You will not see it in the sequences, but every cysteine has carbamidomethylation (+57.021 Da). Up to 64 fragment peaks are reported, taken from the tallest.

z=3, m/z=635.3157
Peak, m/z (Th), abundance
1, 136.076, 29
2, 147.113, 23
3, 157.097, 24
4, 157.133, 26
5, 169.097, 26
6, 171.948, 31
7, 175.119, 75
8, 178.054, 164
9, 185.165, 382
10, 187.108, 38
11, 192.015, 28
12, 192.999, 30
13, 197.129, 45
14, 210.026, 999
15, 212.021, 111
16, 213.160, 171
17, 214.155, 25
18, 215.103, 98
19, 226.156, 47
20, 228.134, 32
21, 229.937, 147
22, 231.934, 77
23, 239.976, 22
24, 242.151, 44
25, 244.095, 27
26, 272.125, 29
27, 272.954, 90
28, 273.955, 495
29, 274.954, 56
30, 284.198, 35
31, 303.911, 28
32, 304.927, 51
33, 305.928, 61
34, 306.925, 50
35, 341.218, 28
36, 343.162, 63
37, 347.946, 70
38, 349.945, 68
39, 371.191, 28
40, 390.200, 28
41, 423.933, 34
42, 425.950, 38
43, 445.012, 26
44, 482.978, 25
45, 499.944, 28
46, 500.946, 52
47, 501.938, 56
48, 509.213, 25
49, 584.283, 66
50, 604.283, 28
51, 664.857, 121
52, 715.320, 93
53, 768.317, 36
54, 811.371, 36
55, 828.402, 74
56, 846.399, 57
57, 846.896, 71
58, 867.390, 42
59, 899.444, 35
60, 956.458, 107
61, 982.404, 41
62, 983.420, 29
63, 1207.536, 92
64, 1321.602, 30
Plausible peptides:
- VIAAVENPKDVCVCSSR - 99%
Mods: only the fixed ones
Formula: C78H134N24O27S2
Explained intensity: 21%
Cleavages seen: 9 of 16
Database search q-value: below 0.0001
Protein: Small ribosomal subunit protein uS2 (LtaPh_3501100, A0A640KWJ5)
Position in protein: 67-83
Precursor neutral mass: 1902.925 Da
Order not shown by the fragments: V1-I2, A4-E6, P8-K9, C12-V13, C14-S16
Ions assigned: [(175.119, "y(1)"), (185.165, "a(2)"), (213.160, "b(2)"), (284.198, "b(3)"), (509.213, "y(4)"), (604.283, "y(10)++"), (768.317, "y(6)"), (846.399, "y(15)++"), (846.896, "y(15)++ isotope"), (867.390, "y(7)"), (982.404, "y(8)"), (1207.536, "y(10)"), (1321.602, "y(11)")]
Likely interfering peptide: VDVGAIMGHNEK [z=2] - y(1) 147.113, b(2) 215.103, b(4) 371.191, y(3) 390.200, y(5) 584.283, y(6) 715.320, y(7) 828.402, y(8) 899.444, y(9) 956.458

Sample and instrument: Species listed for the study: Leishmania tarentolae and Trypanosoma cruzi cruzi. The enzyme used for digestion was trypsin. Run on Q Exactive, fragmented with HCD.